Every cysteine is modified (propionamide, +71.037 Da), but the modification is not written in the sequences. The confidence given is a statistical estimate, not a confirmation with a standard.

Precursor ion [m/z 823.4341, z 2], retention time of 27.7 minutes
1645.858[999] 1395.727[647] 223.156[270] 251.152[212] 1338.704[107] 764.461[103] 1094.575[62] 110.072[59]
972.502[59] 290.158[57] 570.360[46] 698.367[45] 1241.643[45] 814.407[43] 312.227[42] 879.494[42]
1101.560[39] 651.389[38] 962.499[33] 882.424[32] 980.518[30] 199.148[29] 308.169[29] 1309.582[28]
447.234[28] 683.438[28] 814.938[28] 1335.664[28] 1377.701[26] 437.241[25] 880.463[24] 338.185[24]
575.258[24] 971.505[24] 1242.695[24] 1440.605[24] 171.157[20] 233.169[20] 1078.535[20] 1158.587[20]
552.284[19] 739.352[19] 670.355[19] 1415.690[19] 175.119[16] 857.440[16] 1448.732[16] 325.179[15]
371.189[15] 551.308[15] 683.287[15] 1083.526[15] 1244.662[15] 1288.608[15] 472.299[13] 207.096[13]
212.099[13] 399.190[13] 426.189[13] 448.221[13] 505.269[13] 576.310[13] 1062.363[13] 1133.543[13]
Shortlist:
- HIGPFNTDITLVYR, probability 99%
Modified residues: none
Theoretical neutral mass: 1644.8624 Da
Precursor mass error: -5.3 ppm
Share of listed intensity explained: 75%
Backbone bonds with an ion: 9 of 13
Source protein: C1q domain-containing protein (LOC127363984, A0A8P4FZY9)
Location: 92-105
Observed mass: 1644.854 Da
Order not fixed by the main ion series: H1-I2, N6-T7, T10-V12
Interpreted peaks:
110.072: immonium H
175.119: y1
223.156: a2
251.152: b2
290.158: b3-H2O
308.169: b3
338.185: y2
552.284: b5
651.389: y5
698.367: y12^2
764.461: y6
814.938: precursor-NH3^2
879.494: y7
882.424: b8
1078.535: b10-H2O
1094.575: y9
1241.643: y10
1338.704: y11
1377.701: y12-H2O
1395.727: y12
1645.858: precursor

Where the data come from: The sample was prepared from Dicentrarchus labrax. Recorded for this sample: run type: pooled QC. Protein digestion was performed with trypsin. Instrument of acquisition: TripleTOF 5600.